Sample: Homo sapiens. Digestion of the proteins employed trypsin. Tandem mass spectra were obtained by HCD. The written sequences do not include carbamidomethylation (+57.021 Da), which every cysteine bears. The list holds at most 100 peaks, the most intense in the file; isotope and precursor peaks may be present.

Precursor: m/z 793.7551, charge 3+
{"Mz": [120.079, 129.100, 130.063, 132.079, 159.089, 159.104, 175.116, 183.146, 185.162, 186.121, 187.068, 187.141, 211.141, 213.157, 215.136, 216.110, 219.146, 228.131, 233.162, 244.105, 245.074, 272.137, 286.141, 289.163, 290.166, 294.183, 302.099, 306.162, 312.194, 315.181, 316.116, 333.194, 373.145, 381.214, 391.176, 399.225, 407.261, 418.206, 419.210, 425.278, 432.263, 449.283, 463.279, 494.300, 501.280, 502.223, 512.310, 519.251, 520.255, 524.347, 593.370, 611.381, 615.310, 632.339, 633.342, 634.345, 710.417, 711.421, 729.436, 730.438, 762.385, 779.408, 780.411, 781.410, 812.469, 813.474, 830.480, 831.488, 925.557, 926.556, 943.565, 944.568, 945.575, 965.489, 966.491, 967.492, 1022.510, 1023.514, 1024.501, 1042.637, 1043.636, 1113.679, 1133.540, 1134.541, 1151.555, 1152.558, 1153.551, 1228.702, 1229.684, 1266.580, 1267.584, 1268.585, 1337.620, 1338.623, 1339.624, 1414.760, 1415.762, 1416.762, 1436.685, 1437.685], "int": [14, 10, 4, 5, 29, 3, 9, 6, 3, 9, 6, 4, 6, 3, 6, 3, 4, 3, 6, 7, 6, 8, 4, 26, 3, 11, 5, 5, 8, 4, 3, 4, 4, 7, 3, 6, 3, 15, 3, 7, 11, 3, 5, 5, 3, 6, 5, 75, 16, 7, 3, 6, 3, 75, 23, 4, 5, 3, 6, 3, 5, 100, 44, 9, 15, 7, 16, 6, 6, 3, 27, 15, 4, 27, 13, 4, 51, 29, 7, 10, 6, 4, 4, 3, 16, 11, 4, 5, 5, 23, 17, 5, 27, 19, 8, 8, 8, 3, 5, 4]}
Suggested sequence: GKFVSPLTLVADEGWFITENR, 0.99
Modified residues: none
Calculated monoisotopic mass: 2378.2270 Da
Protein match: Glycerophosphocholine cholinephosphodiesterase ENPP6 (ENPP6, Q6UWR7)
Species: Homo sapiens
Measured neutral mass: 2378.243 Da
Matched peaks:
779.408: y6
632.339: y5
519.251: y4
1022.510: y8
780.411: y6 isotope
1023.514: y8 isotope
965.489: y7
1337.620: y11
943.565: b9
289.163: y2
633.342: y5 isotope
1266.580: y10
1338.623: y11 isotope
1267.584: y10 isotope
520.255: y4 isotope
1151.555: y9
830.480: b8
812.469: b8-18
418.206: y3
944.568: b9 isotope
120.079: imm(F)
966.491: y7 isotope
294.183: int(PLT-18)
1152.558: y9 isotope
432.263: b4
1042.637: b10
781.410: y6 2nd isotope
1414.760: b14
312.194: int(PLT)
1339.624: y11 2nd isotope
272.137: y2-17
1415.762: b14 isotope
524.347: int(PLTLV)
425.278: int(PLTL)
813.474: b8-18 isotope
831.488: b8 isotope
399.225: int(SPLT)
925.557: b9-18
502.223: y4-17
1043.636: b10 isotope
729.436: b7
463.279: b9-18^2+
1268.585: y10 2nd isotope
1228.702: b12
302.099: int(DEG)
1436.685: y12
762.385: y6-17
1133.540: y9-18
1113.679: b11
1437.685: y12 isotope
333.194: b3
634.345: y5 2nd isotope
945.575: b9 2nd isotope
286.141: int(VAD)
967.492: y7 2nd isotope
1153.551: y9 2nd isotope
315.181: b3-18
926.556: b9-18 isotope
615.310: y5-17
1134.541: y9-18 isotope
1416.762: b14 2nd isotope
419.210: y3 isotope
290.166: y2 isotope
316.116: int(ADE)
730.438: b7 isotope
501.280: b5-18
391.176: int(GWF)